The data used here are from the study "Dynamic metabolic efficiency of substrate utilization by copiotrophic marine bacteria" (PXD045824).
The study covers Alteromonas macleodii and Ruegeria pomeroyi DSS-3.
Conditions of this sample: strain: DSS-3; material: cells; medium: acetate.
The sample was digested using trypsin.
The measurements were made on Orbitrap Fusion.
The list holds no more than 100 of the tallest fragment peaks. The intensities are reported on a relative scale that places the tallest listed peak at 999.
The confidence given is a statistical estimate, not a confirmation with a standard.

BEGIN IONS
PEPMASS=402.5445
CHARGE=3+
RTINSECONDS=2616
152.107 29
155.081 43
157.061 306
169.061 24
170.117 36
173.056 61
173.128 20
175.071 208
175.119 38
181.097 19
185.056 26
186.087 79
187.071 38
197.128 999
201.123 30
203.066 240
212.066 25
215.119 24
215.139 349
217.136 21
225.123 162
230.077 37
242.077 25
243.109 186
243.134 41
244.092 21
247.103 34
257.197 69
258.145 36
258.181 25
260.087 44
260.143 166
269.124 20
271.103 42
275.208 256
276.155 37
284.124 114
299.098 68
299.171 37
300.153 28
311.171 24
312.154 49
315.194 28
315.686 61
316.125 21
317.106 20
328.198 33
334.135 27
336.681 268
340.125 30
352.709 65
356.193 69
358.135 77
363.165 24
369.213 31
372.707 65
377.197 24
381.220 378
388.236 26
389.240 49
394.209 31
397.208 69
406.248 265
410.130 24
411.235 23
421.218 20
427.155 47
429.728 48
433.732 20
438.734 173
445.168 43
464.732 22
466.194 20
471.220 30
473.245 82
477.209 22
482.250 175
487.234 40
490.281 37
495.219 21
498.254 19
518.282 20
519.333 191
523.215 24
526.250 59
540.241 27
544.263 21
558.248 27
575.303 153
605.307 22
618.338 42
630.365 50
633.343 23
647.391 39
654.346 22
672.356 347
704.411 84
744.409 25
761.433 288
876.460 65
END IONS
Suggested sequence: ELSDGGQIMKK (confidence 99%)
Modified residues: none | Theoretical neutral mass: 1204.6122 Da | Precursor mass error: -0.4 ppm | Intensity explained: 43% | Bonds covered: 8 of 10 | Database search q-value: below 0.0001 | Organism: Ruegeria pomeroyi | Residues the ladder does not order: E1-L2
What each peak is:
| m/z | ion |
|---|---|
| 381.22 | y7(2+) |
| 215.14 | a2 |
| 761.43 | y7 |
| 406.25 | y3 |
| 275.21 | y2 |
| 519.33 | y4 |
| 243.11 | internal GGQ |
| 482.25 | y9(2+) |
| 438.73 | y8(2+) |
| 225.12 | b2-18 |
| 704.41 | y6 |
| 473.25 | y9-18(2+) |
| 358.14 | internal DGGQ |
| 257.20 | y2-18 |
| 356.19 | internal GGQI |
| 372.71 | y7-17(2+) |
| 352.71 | y6(2+) |
| 876.46 | y8 |
| 315.69 | y5-17(2+) |
| 630.37 | y5-17 |
| 312.15 | b3-18 |
| 429.73 | y8-18(2+) |
| 260.09 | internal SDG |
| 243.13 | b2 |
| 647.39 | y5 |
| 299.17 | internal GQI |
| 230.08 | internal DGG |
| 388.24 | y3-18 |
| 744.41 | y7-17 |
| 258.18 | y2-17 |
| 242.08 | internal SDG-18 |
Further peaks fit a co-eluting peptide: MPGELEK [z=2] - y2 276.16, y3 389.24, y4 518.28, y5 575.30, y6 672.36